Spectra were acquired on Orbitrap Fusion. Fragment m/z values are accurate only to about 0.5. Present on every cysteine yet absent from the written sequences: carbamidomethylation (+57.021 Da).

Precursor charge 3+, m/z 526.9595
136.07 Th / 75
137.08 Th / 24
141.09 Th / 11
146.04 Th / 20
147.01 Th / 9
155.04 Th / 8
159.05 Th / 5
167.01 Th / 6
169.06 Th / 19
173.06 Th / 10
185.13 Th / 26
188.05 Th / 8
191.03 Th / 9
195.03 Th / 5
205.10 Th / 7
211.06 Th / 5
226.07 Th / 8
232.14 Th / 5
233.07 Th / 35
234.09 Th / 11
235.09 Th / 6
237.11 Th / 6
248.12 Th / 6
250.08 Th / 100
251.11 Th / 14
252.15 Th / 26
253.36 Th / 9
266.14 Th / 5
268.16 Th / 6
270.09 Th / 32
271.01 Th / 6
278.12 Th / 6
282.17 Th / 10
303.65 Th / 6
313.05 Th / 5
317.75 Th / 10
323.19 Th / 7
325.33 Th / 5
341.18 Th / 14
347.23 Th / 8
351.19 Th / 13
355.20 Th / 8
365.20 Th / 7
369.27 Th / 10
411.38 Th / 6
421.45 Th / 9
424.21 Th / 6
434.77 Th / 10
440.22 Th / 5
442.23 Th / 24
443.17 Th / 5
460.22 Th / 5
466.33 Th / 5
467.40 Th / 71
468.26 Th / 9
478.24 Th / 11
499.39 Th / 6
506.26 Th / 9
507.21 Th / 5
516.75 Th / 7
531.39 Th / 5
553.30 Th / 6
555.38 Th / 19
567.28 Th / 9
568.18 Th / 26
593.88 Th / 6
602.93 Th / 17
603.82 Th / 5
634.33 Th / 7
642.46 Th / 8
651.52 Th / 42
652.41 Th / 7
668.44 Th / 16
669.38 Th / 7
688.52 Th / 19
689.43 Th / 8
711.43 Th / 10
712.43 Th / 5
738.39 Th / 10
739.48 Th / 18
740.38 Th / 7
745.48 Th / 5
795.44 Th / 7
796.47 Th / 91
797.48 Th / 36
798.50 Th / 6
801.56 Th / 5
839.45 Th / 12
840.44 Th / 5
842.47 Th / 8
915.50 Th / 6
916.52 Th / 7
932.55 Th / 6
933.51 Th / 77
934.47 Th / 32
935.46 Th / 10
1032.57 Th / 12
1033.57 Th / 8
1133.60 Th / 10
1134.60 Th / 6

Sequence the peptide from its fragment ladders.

Precursor at m/z 526.9595 and 3+, hence neutral mass 1577.857 Da.

The y series is read from the C-terminus and starts from water plus a proton (19.018):
y ion 185.13: +166.11 = residues left unassigned
y ion 355.20: +170.07 = a gap that fits A + V, or G + L/I (order open)
y ion 442.23: +87.03 = S
y ion 555.38: +113.15 = L/I
y ion 668.44: +113.06 = L/I
y ion 739.48: +71.04 = A
y ion 796.47: +56.99 = G
y ion 933.51: +137.04 = H
y ion 1032.57: +99.06 = V
y ion 1133.60: +101.03 = T
Final y -> MH+: 445.26 = residues left unassigned

From these steps alone: {445.26}TVHGALLS{170.07}{166.11}. L stands for leucine or isoleucine, which have the same mass.

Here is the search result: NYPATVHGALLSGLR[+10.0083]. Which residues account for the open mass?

NYPA accounts for the 445.26 gap (calc. 445.196).
GL accounts for the 170.07 gap (calc. 170.106).
R[+10.0083] accounts for the 166.11 gap (calc. 166.109).
The whole peptide comes to 1577.855 Da, against 1577.857 measured.

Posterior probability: 99%
Peak labels:
| m/z | ion |
|---|---|
| 136.07 | imm Y |
| 185.13 | y(1) |
| 250.08 | a(2) |
| 278.12 | b(2) |
| 347.23 | a(3) |
| 355.20 | y(3) |
| 434.77 | y(13)+++ |
| 442.23 | y(4) |
| 443.17 | y(4) 13C |
| 467.40 | y(9)++ |
| 516.75 | y(10)++ |
| 555.38 | y(5) |
| 567.28 | y(11)++ |
| 602.93 | y(12)++ |
| 651.52 | y(13)++ |
| 668.44 | y(6) |
| 669.38 | y(6) 13C |
| 739.48 | y(7) |
| 740.38 | y(7) 13C |
| 796.47 | y(8) |
| 797.48 | y(8) 13C |
| 915.50 | y(9)-H2O |
| 916.52 | y(9)-NH3 |
| 933.51 | y(9) |
| 934.47 | y(9) 13C |
| 1032.57 | y(10) |
| 1033.57 | y(10) 13C |
| 1133.60 | y(11) |
| 1134.60 | y(11) 13C |